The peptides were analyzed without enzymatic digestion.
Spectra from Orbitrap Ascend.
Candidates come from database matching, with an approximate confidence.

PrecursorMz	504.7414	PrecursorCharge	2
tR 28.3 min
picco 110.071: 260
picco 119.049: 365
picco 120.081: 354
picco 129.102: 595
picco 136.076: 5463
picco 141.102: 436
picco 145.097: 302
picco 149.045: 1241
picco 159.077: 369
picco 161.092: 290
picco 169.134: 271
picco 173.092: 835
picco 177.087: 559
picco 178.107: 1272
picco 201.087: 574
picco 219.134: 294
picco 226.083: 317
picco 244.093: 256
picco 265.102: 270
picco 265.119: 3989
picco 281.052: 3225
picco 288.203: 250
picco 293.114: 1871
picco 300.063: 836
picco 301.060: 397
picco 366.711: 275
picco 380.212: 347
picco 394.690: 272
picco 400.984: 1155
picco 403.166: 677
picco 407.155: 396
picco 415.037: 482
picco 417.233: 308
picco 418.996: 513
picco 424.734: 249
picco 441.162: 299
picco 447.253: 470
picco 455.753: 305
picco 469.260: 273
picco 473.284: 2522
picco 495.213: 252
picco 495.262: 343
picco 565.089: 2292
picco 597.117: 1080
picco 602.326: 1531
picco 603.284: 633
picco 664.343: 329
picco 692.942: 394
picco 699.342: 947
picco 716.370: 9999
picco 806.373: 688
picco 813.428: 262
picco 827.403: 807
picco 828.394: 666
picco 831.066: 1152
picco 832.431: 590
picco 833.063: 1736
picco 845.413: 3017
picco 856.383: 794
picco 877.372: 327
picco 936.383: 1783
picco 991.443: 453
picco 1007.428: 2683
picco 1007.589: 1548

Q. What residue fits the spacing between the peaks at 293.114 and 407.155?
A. The step is 114.041; asparagine (N) has residue mass 114.043 and matches it.

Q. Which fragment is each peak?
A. y2 at 288.203 | y4 at 473.284 | y5 at 602.326 | y6 at 716.370 | y7 at 845.413 | b2 at 293.114 | b3 at 407.155 | b7 at 877.372 | y6-NH3 at 699.342 | y7-H2O at 827.403 | a2 at 265.119 | EN-H2O internal at 226.083 | EN internal at 244.093 | imm Y at 136.076

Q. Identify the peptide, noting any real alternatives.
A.
1. YENEGQRI	99%

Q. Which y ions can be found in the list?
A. y2, y4, y5, y6 and y7.